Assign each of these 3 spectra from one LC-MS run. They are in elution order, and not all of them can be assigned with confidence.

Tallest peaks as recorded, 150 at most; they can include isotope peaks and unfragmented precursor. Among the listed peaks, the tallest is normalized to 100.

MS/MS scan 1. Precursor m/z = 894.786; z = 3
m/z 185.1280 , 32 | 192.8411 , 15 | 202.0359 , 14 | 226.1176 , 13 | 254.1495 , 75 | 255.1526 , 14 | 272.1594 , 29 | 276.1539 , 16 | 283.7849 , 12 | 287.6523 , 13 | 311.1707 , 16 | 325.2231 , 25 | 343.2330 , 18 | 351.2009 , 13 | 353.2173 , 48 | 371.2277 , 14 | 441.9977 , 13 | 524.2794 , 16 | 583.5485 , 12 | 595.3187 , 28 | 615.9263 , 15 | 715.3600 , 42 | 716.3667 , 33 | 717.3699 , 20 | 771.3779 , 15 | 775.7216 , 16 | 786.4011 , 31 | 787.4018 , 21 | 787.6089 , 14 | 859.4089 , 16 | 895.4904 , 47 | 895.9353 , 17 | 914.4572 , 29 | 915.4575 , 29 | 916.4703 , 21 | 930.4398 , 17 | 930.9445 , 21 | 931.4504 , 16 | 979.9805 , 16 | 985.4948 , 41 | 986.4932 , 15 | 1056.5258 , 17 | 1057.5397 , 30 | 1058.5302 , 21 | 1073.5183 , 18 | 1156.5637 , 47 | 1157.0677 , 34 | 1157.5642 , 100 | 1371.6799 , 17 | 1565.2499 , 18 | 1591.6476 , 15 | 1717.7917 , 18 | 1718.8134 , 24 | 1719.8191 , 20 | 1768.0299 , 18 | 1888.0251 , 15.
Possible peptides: unidentified

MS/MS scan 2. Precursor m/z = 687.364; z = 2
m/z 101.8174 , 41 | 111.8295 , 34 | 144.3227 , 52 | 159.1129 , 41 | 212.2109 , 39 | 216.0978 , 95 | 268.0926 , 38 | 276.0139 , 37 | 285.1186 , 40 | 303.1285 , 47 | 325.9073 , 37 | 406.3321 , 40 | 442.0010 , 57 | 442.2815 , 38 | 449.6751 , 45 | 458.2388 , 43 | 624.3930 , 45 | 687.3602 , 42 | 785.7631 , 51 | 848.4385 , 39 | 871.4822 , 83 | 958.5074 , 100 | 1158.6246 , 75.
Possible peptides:
* SQSLSALMNGPIR | good
Annotation: 216.0978 b2 | 285.1186 b3-18 | 303.1285 b3 | 442.2815 y4 | 687.3602 precursor^2 | 871.4822 y8 | 958.5074 y9 | 1158.6246 y11

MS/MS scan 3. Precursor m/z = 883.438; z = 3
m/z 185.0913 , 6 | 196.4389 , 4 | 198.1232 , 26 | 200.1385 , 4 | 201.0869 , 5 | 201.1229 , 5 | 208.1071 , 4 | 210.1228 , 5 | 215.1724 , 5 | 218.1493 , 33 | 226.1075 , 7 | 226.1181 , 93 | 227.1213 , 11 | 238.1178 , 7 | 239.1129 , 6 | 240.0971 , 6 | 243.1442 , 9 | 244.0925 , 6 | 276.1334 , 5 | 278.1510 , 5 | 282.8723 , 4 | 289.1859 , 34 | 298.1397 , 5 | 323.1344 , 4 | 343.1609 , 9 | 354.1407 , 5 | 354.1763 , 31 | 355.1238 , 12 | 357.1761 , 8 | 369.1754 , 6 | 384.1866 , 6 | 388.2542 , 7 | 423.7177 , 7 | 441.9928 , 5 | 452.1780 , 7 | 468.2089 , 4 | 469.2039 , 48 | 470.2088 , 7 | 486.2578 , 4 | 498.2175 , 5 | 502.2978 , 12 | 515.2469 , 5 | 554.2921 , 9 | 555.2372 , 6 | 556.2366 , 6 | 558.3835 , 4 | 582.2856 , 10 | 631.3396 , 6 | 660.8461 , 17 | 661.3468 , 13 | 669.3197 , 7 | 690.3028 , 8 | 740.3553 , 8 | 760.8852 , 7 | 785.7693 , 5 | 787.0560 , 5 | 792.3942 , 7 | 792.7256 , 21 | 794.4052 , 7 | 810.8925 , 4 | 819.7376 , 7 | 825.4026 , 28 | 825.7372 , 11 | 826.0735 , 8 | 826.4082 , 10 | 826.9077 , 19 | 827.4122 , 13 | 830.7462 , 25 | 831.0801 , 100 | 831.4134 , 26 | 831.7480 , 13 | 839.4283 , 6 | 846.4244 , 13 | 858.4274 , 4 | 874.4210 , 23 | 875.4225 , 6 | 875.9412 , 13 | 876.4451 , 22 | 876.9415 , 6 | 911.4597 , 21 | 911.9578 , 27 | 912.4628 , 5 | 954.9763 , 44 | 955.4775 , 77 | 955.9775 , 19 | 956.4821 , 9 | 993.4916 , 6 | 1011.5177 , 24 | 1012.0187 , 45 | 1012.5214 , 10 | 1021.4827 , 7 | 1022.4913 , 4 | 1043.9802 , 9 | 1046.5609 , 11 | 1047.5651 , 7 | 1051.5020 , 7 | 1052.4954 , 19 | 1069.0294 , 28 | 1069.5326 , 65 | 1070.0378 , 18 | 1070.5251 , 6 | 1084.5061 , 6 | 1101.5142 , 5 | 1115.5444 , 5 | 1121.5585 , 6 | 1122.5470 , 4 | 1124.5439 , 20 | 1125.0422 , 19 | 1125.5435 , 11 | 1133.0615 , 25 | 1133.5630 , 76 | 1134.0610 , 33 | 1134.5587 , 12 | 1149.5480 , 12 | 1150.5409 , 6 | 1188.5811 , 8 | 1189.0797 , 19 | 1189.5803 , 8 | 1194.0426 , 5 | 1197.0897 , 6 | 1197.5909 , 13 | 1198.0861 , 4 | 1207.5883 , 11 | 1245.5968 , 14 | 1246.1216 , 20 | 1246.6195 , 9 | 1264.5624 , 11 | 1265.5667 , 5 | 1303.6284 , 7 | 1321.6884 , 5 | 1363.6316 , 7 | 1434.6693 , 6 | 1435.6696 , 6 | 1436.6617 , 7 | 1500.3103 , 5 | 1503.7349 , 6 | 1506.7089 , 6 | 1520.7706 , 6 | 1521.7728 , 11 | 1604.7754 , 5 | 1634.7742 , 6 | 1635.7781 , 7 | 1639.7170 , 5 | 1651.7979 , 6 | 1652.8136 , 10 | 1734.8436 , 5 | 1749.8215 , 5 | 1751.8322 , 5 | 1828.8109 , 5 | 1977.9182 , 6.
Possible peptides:
* ASPQQDLSAVMAEIREQYENVAAK | firm
Annotation: 200.1385 y2-18 | 201.1229 y2-17 | 218.1493 y2 | 238.1178 b3-18 | 289.1859 y3 | 343.1609 internal ENV | 354.1763 internal PQQ | 357.1761 internal QDL | 384.1866 b4 | 388.2542 y4 | 469.2039 internal PQQD | 470.2088 internal PQQD M+1 | 502.2978 y5 | 582.2856 internal PQQDL | 631.3396 y6 | 660.8461 y11^2 | 661.3468 y11^2 M+1 | 669.3197 internal PQQDLS | 740.3553 b7 | 760.8852 y13^2 | 794.4052 y7 | 830.7462 y22^3 | 875.9412 y15^2 | 876.4451 y15^2 M+1 | 876.9415 y15^2 M+2 | 911.4597 y16^2 | 911.9578 y16^2 M+1 | 912.4628 y16^2 M+2 | 954.9763 y17^2 | 955.4775 y17^2 M+1 | 955.9775 y17^2 M+2 | 956.4821 y17^2 M+3 | 1011.5177 y18^2 | 1012.0187 y18^2 M+1 | 1012.5214 y18^2 M+2 | 1051.5020 y9 | 1069.0294 y19^2 | 1069.5326 y19^2 M+1 | 1070.0378 y19^2 M+2 | 1124.5439 y20-17^2 | 1125.0422 y20-17^2 M+1 | 1125.5435 y20-17^2 M+2 | 1133.0615 y20^2 | 1188.5811 y21-17^2 | 1189.0797 y21-17^2 M+1 | 1189.5803 y21-17^2 M+2 | 1197.0897 y21^2 | 1197.5909 y21^2 M+1 | 1198.0861 y21^2 M+2 | 1503.7349 y13-17 | 1520.7706 y13 | 1634.7742 y14-17 | 1635.7781 y14-17 M+1 | 1651.7979 y14 | 1652.8136 y14 M+1

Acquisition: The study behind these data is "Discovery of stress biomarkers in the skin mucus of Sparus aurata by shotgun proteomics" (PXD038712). The sample is from Sparus aurata. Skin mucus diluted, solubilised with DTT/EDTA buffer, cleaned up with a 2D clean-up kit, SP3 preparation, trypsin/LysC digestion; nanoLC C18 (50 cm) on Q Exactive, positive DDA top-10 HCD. The sample: material: skin mucus; treatment: hypoxia. Enzymatic digestion was performed using trypsin. The spectra were recorded on Q Exactive.